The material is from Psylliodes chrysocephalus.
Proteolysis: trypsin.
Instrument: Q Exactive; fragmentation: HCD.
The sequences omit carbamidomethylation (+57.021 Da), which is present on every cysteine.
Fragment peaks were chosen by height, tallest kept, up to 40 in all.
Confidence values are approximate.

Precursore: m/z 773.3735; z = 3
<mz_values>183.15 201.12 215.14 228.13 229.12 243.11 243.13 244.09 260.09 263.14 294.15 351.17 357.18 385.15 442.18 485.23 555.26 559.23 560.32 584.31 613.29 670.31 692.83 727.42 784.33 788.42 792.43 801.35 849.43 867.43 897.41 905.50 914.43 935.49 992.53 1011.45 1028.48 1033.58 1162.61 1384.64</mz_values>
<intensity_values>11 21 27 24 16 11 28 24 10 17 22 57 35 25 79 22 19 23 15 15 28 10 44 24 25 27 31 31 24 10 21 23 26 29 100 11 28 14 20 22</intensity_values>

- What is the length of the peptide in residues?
  The peptide is 21 residues long.

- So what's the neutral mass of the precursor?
  Applying (m/z − 1.00728) × 3 yields 2317.099 Da.

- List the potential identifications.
  IENQQGMLNLNEIIDASDGIM - firm

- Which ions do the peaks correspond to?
  a2 (215.14) | b2 (243.13) | internal-SDG (260.09) | y2 (263.14) | b3 (357.18) | b4 (485.23) | b5 (613.29) | b6 (670.31) | b7-NH3 (784.33) | b7 (801.35) | b8-NH3 (897.41) | b8 (914.43) | b9-NH3 (1011.45) | b9 (1028.48) | b12 (1384.64)

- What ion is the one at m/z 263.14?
  The ion y2 gives the peak at m/z 263.14; it corresponds to the last 2 residues (IM), charge 1+.

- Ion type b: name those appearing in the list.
  b2, b3, b4, b5, b6, b7, b8, b9 and b12.

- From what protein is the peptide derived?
  Pyruvate kinase (PSYICH_LOCUS8214, A0A9P0GF63), residues 310 to 330.